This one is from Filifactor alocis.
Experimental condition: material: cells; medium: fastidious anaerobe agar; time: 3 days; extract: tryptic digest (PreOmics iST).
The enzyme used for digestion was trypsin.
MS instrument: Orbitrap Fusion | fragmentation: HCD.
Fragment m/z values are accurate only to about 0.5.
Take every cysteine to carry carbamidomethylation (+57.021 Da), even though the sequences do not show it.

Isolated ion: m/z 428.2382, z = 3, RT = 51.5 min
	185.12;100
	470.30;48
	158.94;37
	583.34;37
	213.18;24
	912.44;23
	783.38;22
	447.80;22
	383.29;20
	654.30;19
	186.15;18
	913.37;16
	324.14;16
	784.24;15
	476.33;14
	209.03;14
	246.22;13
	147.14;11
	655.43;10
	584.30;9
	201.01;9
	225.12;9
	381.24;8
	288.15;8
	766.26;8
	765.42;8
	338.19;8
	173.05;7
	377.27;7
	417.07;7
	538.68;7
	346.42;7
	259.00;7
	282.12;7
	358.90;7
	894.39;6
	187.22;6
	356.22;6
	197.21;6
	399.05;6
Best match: LVSAEEALSHVK
Probability correct: 99%
Molecular formula: C56H95N15O19
Explained intensity: 63%
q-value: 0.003
Taxon: Filifactor alocis
Labelled peaks:
  147.14 y1
  185.12 a2
  213.18 b2
  246.22 y2
  282.12 b3-H2O
  383.29 y3
  447.80 y8-H2O++
  470.30 y4
  583.34 y5
  584.30 y5 iso1
  654.30 y6
  655.43 y6 iso1
  765.42 y7-H2O
  783.38 y7
  894.39 y8-H2O
  912.44 y8
  913.37 y8 iso1